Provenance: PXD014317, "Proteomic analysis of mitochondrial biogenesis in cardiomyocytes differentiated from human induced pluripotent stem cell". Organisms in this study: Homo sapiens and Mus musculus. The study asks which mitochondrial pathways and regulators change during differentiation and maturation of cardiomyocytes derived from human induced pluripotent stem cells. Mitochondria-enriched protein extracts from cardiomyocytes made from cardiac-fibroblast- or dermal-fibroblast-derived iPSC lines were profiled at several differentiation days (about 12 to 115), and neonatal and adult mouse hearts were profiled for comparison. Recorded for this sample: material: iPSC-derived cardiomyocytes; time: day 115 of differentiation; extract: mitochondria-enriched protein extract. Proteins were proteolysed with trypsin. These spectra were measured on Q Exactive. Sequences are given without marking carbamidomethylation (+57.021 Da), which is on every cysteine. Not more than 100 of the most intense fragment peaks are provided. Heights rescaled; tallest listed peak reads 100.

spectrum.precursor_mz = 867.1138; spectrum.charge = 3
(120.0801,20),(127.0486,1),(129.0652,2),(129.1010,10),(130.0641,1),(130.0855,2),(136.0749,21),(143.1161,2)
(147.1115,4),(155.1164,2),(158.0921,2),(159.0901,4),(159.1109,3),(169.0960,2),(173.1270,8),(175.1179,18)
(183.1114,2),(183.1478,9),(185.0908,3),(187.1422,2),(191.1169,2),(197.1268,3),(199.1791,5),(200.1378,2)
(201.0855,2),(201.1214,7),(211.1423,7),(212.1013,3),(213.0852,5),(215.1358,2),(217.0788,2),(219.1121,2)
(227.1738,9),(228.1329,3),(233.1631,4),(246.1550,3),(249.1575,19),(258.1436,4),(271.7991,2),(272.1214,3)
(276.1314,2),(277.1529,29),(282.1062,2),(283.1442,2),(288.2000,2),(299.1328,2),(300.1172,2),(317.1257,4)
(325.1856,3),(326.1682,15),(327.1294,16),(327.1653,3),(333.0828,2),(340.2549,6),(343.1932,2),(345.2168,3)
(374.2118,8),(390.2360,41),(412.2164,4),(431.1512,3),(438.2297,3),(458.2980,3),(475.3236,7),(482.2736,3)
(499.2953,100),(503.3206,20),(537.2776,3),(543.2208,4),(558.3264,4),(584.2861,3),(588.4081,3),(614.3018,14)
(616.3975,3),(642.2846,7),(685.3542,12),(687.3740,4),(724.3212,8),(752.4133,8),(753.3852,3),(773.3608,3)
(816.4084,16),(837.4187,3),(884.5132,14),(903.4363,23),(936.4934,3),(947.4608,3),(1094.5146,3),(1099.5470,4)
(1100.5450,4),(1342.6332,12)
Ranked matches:
  LYILLPLDCGVPDNLSMADPNIR (confident, 98%)
Modified residues: only the fixed ones
Calculated mass: 2598.3186 Da
Error: +0.4 ppm
Share of listed intensity explained: 69%
Protein match: Stimulator of interferon genes protein (STING1, Q86WV6)
Protein's organism: Homo sapiens
Annotation:
499.2953: y4+
390.2360: b3+
277.1529: b2+
903.4363: y8+
136.0749: immonium Y
503.3206: b4+
249.1575: a2+
175.1179: y1+
327.1294: int PDN
816.4084: y7+
326.1682: int PLD
685.3542: y6+
1342.6332: y12+
227.1738: int IL
183.1478: int LP-CO
173.1270: int LS-CO
475.3236: a4+
201.1214: int LS
211.1423: int LP
642.2846: int PLDCGV
340.2549: int ILL
213.0852: int PD
199.1791: int IL-CO
317.1257: int CGV
543.2208: int PLDCG
616.3975: b5+
482.2736: y4-NH3+
588.4081: a5+
212.1013: int PN
325.1856: int PNI
185.0908: int PD-CO
197.1268: int VP
228.1329: int NL
200.1378: int NL-CO
288.2000: y2+
183.1114: int LS-H2O
333.0828: int DCG
158.0921: y1-NH3+